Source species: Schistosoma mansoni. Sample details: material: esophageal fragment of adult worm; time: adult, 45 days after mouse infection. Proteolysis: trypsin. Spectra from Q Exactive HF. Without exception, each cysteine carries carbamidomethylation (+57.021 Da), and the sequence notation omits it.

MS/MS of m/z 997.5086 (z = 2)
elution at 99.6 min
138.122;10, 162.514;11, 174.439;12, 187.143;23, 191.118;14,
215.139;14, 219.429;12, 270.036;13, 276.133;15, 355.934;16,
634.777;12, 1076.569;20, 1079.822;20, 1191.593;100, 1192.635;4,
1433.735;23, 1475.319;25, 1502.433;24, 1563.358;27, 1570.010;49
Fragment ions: y10 (1076.569); y11 +D (1191.593); y13 +EI (1433.735); b2 +TI (215.139); a2 (187.143); int. FQ (276.133)
Sequence: TIFQAEIDAAAELADFLR, 0.60 / another sequence or form, 0.40